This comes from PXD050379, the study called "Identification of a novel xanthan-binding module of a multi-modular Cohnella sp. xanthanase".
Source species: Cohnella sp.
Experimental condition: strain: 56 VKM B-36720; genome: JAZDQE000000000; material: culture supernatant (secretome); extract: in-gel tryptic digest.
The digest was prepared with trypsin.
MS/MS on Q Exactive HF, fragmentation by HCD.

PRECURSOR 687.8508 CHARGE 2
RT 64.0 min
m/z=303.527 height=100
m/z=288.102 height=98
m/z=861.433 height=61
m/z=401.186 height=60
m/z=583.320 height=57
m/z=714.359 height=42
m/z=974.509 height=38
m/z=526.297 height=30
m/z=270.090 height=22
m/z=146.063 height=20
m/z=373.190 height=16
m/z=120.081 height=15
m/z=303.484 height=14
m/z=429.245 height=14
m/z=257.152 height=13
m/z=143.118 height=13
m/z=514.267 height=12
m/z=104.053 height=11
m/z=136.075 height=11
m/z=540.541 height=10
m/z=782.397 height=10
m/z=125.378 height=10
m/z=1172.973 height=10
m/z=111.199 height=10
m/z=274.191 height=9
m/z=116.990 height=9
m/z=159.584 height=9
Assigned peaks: 104.05 = immonium M; 120.08 = immonium F; 146.06 = a1; 270.09 = b2-H2O; 288.10 = b2; 373.19 = a3; 401.19 = b3; 429.25 = y5; 514.27 = b4; 526.30 = y6; 583.32 = y7; 714.36 = y8; 861.43 = y9; 974.51 = y10
Candidate sequences:
- [Acetyl]-MNILFMGPPGAGK, probability 99%
Monoisotopic mass: 1373.6836 Da
Precursor mass error: +2.5 ppm
Backbone bonds with an ion: 7 of 12